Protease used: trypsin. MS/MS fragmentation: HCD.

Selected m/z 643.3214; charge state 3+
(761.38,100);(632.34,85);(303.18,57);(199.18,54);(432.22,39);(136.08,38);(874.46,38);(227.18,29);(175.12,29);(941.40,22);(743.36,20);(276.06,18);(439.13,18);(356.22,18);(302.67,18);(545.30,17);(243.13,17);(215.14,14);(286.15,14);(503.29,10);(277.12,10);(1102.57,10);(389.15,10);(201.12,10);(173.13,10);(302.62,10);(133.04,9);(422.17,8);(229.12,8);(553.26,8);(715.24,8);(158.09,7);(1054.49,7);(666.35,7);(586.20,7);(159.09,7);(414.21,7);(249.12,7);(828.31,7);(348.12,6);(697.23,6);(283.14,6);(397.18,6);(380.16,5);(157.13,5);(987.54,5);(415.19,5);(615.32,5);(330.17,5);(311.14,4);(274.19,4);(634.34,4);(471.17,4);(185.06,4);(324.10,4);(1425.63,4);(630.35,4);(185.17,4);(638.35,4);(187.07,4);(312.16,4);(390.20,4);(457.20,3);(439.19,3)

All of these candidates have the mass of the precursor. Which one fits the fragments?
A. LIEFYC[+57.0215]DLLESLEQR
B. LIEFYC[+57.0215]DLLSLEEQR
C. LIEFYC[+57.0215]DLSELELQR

Answer: A

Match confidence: 99%
Peaks accounted for: 133.04 is Imm-C(cam), 136.08 is Imm-Y, 158.09 is y1-NH3, 173.13 is internal SL-CO, 175.12 is y1, 199.18 is a2, 201.12 is internal SL, 215.14 is internal IE-CO, 227.18 is b2, 229.12 is internal DL, 243.13 is internal IE, 249.12 is internal EF-CO, 276.06 is internal C[+57.0215]D, 277.12 is internal EF, 283.14 is internal FY-CO, 286.15 is y2-NH3, 303.18 is y2, 311.14 is internal FY, 312.16 is internal LES-H2O, 324.10 is internal YC[+57.0215], 330.17 is internal LES, 356.22 is b3, 389.15 is internal C[+57.0215]DL, 390.20 is internal IEF, 414.21 is y3-H2O, 415.19 is y3-NH3, 432.22 is y3, 439.13 is internal YC[+57.0215]D, 471.17 is internal FYC[+57.0215], 503.29 is b4, 545.30 is y4, 553.26 is internal IEFY, 586.20 is internal FYC[+57.0215]D, 632.34 is y5, 638.35 is a5, 666.35 is b5, 743.36 is y6-H2O, 761.38 is y6, 874.46 is y7, 941.40 is b7, 987.54 is y8, 1054.49 is b8, 1102.57 is y9